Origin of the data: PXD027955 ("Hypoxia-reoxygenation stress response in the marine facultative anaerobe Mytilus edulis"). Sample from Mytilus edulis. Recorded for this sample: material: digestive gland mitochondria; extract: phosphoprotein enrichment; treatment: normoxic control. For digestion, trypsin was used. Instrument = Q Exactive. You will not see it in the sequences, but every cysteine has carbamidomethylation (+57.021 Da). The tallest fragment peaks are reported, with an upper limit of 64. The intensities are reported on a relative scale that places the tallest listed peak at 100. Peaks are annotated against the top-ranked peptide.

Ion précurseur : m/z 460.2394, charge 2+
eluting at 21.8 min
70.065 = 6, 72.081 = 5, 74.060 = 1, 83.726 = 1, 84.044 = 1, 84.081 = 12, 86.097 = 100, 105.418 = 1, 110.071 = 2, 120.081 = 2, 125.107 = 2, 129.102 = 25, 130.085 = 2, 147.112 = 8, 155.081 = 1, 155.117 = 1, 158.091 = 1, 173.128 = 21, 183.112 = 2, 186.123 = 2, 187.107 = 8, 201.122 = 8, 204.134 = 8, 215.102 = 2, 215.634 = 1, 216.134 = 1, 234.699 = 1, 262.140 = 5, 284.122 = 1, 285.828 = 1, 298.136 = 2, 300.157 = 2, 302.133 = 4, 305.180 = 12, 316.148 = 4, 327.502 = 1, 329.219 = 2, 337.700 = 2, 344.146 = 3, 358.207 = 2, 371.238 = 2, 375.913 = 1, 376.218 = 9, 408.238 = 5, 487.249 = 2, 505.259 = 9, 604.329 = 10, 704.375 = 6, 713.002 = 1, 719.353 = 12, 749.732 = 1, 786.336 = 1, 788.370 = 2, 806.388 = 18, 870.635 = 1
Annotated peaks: 147.112 (y1), 204.134 (y2), 305.180 (y3), 376.218 (y4), 505.259 (y5), 604.329 (y6), 719.353 (y7), 806.388 (y8), 201.122 (b2), 316.148 (b3), 129.102 (y1-H2O), 130.085 (y1-NH3), 186.123 (y2-H2O), 187.107 (y2-NH3), 358.207 (y4-H2O), 487.249 (y5-H2O), 788.370 (y8-H2O), 183.112 (b2-H2O), 298.136 (b3-H2O), 173.128 (a2), 215.102 (int(DV)), 284.122 (int(SDV-H2O)), 300.157 (int(VEA)), 302.133 (int(SDV)), 344.146 (int(DVE)), 72.081 (immonium V), 74.060 (immonium T), 84.044 (immonium E-H2O), 84.081 (immonium K-NH3), 86.097 (immonium L/I)
Interpretation: LSDVEATGK
Posterior probability: 99%
Alternatives: -
Modifications: none
Theoretical neutral mass: 918.4658 Da
Precursor mass error: -1.7 ppm
Cleavages seen: 8 of 8
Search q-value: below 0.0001
Observed mass: 918.464 Da
Order not shown by the fragments: none